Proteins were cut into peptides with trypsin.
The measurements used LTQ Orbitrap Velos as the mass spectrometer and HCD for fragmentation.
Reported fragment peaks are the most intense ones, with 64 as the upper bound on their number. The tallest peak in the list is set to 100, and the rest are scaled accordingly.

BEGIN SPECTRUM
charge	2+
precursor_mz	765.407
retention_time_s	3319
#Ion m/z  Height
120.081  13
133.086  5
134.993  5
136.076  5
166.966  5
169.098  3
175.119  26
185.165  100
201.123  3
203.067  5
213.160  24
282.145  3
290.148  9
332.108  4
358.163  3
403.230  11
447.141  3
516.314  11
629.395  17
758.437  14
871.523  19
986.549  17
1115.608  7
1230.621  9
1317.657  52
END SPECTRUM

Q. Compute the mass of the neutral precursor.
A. 1528.799 Da. Working: subtract the proton mass 1.00728 from the m/z, then multiply by 2.

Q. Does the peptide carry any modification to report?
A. No, none.

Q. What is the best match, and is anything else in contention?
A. VISDEDLELLLDR
Probability correct: 99%

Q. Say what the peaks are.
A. 175.119 is y1 | 185.165 is a2 | 201.123 is int. IS | 203.067 is int. SD | 213.160 is b2 | 290.148 is y2 | 332.108 is int. SDE | 358.163 is int. EDL | 403.230 is y3 | 516.314 is y4 | 629.395 is y5 | 758.437 is y6 | 871.523 is y7 | 986.549 is y8 | 1115.608 is y9 | 1230.621 is y10 | 1317.657 is y11

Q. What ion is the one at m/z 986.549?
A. The ion y8 gives the peak at m/z 986.549; it corresponds to the last 8 residues (DLELLLDR), charge 1+.

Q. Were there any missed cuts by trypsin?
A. No site was missed.

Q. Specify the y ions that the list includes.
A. y1, y2, y3, y4, y5, y6, y7, y8, y9, y10 and y11.

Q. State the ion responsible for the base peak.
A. The m/z 185.165 peak is a2, meaning the first 2 residues (VI), charge 1+, minus CO.